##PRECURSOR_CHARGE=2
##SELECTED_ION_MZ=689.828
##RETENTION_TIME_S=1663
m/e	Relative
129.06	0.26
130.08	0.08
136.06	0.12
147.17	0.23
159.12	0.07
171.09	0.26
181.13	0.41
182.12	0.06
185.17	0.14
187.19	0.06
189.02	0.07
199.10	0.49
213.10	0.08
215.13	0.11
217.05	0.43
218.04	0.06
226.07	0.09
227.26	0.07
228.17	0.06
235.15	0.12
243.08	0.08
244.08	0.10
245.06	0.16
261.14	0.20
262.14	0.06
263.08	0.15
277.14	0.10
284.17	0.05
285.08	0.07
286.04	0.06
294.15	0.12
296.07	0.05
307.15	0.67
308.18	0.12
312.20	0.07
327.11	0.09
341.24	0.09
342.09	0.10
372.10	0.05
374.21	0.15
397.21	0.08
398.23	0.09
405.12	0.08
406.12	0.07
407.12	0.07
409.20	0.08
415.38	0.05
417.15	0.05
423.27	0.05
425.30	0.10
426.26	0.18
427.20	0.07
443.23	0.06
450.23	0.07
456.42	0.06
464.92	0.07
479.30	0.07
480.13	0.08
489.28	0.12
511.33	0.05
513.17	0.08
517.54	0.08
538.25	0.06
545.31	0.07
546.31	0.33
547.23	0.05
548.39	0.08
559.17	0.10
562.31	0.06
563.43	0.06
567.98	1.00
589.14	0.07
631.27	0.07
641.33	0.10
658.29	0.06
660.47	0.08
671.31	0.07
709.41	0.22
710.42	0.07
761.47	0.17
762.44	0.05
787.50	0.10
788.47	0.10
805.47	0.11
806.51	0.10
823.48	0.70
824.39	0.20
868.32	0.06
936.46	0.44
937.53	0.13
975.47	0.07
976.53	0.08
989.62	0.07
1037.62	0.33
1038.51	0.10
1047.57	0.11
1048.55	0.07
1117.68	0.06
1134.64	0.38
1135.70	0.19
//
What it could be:
- DEPTINYGDINK (prob. 0.99)
Molecular formula: C59H91N15O23
Calculated monoisotopic mass: 1377.6412 Da
Intensity explained: 47%
Backbone bonds with an ion: 10 of 11
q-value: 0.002
Protein: cellulase (Ccel_2337, B8I5D7)
Protein positions: 470-481
Taxon: Ruminiclostridium cellulolyticum
Measured neutral mass: 1377.641 Da
Cleavage: one end was not made by the enzyme
Interpreted peaks: 129.06 = y1-H2O | 136.06 = immonium Y | 147.17 = y1 | 217.05 = a2 | 243.08 = y2-H2O | 244.08 = y2-NH3 | 245.06 = b2 | 261.14 = y2 | 342.09 = b3 | 374.21 = y3 | 425.30 = b4-H2O | 443.23 = b4 | 489.28 = y4 | 538.25 = b5-H2O | 546.31 = y5 | 547.23 = y5 iso1 | 567.98 = y10 2+ | 709.41 = y6 | 710.42 = y6 iso1 | 823.48 = y7 | 824.39 = y7 iso1 | 936.46 = y8 | 937.53 = y8 iso1 | 1037.62 = y9 | 1038.51 = y9 iso1 | 1117.68 = y10-NH3 | 1134.64 = y10 | 1135.70 = y10 iso1

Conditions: Digestion: trypsin. These are HCD spectra acquired on LTQ Orbitrap Elite. Low-resolution MS/MS; allow 0.5 m/z on fragment masses.